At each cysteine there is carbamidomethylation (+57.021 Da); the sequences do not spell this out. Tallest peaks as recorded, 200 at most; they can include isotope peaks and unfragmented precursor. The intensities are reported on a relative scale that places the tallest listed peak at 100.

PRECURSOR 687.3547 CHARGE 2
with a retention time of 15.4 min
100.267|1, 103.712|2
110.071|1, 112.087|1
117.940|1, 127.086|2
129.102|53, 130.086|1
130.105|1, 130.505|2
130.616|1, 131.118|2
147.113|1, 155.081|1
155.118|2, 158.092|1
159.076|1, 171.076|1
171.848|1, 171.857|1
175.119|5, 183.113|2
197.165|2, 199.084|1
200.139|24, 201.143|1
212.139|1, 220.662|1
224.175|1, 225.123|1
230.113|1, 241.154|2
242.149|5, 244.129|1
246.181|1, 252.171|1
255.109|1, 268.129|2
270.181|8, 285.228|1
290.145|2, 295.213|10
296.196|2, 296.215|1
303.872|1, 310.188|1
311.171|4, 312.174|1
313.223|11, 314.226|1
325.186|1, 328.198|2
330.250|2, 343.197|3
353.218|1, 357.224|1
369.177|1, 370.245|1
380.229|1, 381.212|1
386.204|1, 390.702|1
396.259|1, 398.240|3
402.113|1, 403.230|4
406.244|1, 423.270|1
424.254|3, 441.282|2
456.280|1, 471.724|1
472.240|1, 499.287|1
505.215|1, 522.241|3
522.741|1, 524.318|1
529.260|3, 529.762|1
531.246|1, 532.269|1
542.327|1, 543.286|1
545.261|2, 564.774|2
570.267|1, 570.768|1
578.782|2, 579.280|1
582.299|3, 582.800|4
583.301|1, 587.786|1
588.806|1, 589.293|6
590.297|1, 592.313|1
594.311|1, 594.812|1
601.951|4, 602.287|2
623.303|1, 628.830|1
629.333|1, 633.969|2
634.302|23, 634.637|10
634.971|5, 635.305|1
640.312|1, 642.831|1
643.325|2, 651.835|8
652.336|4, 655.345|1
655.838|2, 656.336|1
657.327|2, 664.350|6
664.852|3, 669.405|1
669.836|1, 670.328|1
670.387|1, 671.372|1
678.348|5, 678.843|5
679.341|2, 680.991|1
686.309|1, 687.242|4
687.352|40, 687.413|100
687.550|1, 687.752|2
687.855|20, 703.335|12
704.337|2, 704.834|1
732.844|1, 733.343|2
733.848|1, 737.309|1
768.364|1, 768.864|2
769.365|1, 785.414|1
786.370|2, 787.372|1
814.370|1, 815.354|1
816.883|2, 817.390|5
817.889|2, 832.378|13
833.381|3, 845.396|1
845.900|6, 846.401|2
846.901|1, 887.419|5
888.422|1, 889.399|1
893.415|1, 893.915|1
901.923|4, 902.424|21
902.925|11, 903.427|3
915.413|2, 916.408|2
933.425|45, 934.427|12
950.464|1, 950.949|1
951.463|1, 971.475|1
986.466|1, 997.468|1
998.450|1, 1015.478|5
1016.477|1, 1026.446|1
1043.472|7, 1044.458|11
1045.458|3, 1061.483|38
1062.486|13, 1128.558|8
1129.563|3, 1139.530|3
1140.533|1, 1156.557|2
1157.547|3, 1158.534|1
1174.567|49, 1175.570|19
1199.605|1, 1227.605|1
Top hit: AKLQTENGELS[Formyl]R [good, 90%]
Elemental formula: C56H96N18O22
Calculated monoisotopic mass: 1372.6947 Da
Precursor error: +0.1 ppm
Intensity explained: 47%
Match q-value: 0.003
Source protein: Myosin-7 (MYH7, P12883)
Location: 1278-1289
Taxon: Homo sapiens
Measured neutral mass: 1372.695 Da
Assignments:
175.12: y1
290.15: y2
403.23: y3
532.27: y4
589.29: y5
703.34: y6
832.38: y7
933.43: y8
1061.48: y9
531.25: y9^2+
1174.57: y10
587.79: y10^2+
651.84: y11^2+
200.14: b2
313.22: b3
441.28: b4
542.33: b5
671.37: b6
785.41: b7
971.48: b9
158.09: y1-NH3
386.20: y3-NH3
814.37: y7-H2O
815.35: y7-NH3
915.41: y8-H2O
1043.47: y9-H2O
1044.46: y9-NH3
522.24: y9-H2O^2+
1156.56: y10-H2O
1157.55: y10-NH3
578.78: y10-H2O^2+
642.83: y11-H2O^2+
643.33: y11-NH3^2+
183.11: b2-NH3
295.21: b3-H2O
296.20: b3-NH3
423.27: b4-H2O
424.25: b4-NH3
524.32: b5-H2O
285.23: a3
678.35: parent-H2O^2+
678.84: parent-NH3^2+
687.35: parent^2+
230.11: int(QT)
242.15: int(LQ)
325.19: int(LQT-H2O)
343.20: int(LQT)
370.25: int(KLQ)
472.24: int(LQTE)
112.09: immonium R-NH3
201.14: b2 isotope
296.22: b3-H2O isotope
314.23: b3 isotope
522.74: y9-H2O^2+ isotope
579.28: y10-H2O^2+ isotope
590.30: y5 isotope
652.34: y11^2+ isotope
679.34: parent-NH3^2+ isotope
704.34: y6 isotope
833.38: y7 isotope
934.43: y8 isotope
1045.46: y9-NH3 isotope
1062.49: y9 isotope
1175.57: y10 isotope

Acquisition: The specimen is from Homo sapiens. Conditions of this sample: material: right atrium biopsy; clinical group: mitral valve regurgitation; fraction: 1. The protease here was trypsin. Fragmentation: HCD; instrument: Q Exactive.